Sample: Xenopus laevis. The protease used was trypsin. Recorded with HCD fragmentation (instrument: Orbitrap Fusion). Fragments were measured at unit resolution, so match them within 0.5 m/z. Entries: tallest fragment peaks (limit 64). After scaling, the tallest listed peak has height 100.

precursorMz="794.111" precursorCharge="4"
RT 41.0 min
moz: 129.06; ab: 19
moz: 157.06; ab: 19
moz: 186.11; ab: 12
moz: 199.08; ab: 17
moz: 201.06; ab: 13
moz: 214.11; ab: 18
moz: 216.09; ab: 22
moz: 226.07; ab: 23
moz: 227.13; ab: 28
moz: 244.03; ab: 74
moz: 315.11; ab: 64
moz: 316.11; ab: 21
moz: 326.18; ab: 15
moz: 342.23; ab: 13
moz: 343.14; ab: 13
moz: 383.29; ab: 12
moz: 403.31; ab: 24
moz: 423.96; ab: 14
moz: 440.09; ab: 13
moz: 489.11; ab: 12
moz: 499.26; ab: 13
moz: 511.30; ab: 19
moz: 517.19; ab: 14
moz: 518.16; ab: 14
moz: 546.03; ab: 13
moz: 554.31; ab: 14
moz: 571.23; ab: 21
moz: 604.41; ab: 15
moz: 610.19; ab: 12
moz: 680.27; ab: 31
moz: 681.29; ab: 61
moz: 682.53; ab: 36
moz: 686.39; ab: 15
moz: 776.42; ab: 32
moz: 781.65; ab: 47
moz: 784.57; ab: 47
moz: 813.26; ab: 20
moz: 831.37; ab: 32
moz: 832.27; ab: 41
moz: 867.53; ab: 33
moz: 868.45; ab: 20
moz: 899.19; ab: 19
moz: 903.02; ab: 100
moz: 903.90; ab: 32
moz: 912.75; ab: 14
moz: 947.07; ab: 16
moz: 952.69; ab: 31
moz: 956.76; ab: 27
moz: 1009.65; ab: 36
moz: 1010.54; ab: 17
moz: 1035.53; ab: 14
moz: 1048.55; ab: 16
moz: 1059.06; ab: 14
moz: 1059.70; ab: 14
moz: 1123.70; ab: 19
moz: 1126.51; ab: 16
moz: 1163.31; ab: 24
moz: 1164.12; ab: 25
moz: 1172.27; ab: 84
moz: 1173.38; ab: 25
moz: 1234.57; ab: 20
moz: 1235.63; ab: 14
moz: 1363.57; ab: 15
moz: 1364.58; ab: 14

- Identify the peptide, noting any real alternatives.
    NEAMAANEPEVNVAAAEVEADDDNEGDKKK (99%)

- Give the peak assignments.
  129.06 = y1-H2O, 216.09 = a2, 226.07 = b2-H2O, 227.13 = b2-NH3, 244.03 = b2, 315.11 = b3, 403.31 = y3, 499.26 = b5-H2O, 517.19 = b5, 571.23 = b6-NH3, 686.39 = y6-H2O, 781.65 = y22³⁺, 813.26 = b8-H2O, 831.37 = b8, 832.27 = y15²⁺, 867.53 = y16²⁺, 903.02 = y17²⁺, 952.69 = y18²⁺, 1009.65 = y19²⁺, 1048.55 = y9, 1059.06 = y20²⁺, 1123.70 = y21²⁺, 1172.27 = y22²⁺, 1234.57 = y11, 1363.57 = y12

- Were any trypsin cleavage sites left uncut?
  It contains 2, located after K28 and K29.

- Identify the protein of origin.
  Eukaryotic translation initiation factor 5B (LOC108709719, A0A8J1MFI4), residues 271 to 300; the same sequence is also encoded elsewhere (other genes: 1).

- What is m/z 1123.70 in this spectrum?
  m/z 1123.70 corresponds to y21²⁺, i.e. the last 21 residues (EVNVAAAEVEADDDNEGDKKK), charge 2+.